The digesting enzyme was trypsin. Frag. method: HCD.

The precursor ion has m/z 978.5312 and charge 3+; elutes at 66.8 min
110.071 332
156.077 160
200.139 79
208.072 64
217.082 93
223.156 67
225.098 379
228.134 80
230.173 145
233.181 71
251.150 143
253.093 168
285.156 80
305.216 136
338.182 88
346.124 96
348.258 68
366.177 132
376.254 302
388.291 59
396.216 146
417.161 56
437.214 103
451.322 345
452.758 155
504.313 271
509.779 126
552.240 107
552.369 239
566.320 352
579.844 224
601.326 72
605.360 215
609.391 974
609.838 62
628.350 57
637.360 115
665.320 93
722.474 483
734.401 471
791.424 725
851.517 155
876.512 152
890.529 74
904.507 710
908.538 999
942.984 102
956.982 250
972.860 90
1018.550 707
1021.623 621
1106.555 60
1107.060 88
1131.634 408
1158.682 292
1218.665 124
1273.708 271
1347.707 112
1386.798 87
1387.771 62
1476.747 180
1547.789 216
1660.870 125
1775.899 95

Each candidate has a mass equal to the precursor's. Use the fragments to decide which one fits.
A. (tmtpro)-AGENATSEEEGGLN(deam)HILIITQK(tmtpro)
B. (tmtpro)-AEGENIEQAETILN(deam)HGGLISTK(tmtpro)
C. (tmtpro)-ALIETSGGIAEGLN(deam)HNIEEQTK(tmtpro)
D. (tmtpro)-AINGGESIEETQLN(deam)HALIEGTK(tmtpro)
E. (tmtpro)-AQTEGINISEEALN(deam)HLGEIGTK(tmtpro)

E - (tmtpro)-AQTEGINISEEALN(deam)HLGEIGTK(tmtpro). b and y ions with a match: 2 for A, 3 for B, 3 for C, 5 for D and 28 for E.

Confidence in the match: 99%
Labelled peaks: 110.071 imm(H), 200.139 int. IN-CO, 217.082 int. SE, 223.156 int. HL-CO, 225.098 int. N(deam)H-CO, 228.134 int. IN, 251.150 int. HL, 253.093 int. N(deam)H, 285.156 int. GIN, 305.216 tag ion, 346.124 int. SEE, 348.258 a1, 366.177 int. LN(deam)H, 376.254 b1, 417.161 int. SEEA, 437.214 int. ALN(deam)H, 451.322 y1, 504.313 b2, 552.369 y2, 579.844 y8 2+, 605.360 b3, 609.391 y3, 628.350 y9-H2O 2+, 637.360 y9 2+, 722.474 y4, 734.401 b4, 791.424 b5, 851.517 y5, 876.512 a6, 890.529 y6-H2O, 904.507 b6, 908.538 y6, 956.982 b15 2+, 972.860 p-NH3 3+, 1018.550 b7, 1021.623 y7, 1106.555 b18 2+, 1107.060 b18 2+ 13C, 1131.634 b8, 1158.682 y8, 1218.665 b9, 1273.708 y9, 1347.707 b10, 1386.798 y10, 1476.747 b11, 1547.789 b12, 1660.870 b13, 1775.899 b14